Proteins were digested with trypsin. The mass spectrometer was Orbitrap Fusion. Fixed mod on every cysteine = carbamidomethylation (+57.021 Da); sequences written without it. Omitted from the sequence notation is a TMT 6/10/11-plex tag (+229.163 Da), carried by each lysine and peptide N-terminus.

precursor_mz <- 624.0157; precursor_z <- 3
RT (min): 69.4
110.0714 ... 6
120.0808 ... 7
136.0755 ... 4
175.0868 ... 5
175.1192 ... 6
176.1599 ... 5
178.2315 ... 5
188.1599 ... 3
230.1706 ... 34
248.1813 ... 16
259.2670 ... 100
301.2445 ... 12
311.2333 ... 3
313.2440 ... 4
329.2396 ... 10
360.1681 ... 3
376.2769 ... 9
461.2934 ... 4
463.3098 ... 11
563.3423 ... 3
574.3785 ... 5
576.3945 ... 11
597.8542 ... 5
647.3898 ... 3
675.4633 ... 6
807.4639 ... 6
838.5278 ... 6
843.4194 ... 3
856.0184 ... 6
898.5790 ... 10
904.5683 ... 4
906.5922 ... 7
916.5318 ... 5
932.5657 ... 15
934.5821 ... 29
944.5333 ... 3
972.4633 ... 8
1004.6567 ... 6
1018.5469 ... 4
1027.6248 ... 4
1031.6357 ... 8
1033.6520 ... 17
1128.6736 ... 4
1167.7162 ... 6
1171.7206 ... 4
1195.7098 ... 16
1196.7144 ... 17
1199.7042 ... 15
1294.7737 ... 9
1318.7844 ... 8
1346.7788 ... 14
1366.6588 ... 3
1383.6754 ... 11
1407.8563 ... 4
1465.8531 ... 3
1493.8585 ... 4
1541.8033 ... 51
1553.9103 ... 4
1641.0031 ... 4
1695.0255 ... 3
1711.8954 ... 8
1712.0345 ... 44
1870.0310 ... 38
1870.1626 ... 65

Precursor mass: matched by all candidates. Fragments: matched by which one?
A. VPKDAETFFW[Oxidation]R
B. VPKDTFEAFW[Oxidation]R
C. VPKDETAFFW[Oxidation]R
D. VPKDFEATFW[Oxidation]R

Answer: C

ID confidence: strong, 90%
Explained peaks: imm. F (120.0808) | y1 (175.1192) | intact tag (230.1706) | a1 (301.2445) | b1 (329.2396) | y2-17 (360.1681) | y6 (843.4194) | b4 (898.5790) | y7 (972.4633) | b5 (1027.6248) | b6 (1128.6736) | a7 (1171.7206) | b7 (1199.7042) | a8 (1318.7844) | b8 (1346.7788) | a9 (1465.8531) | b9 (1493.8585) | y10 (1541.8033) | prec (1870.0310)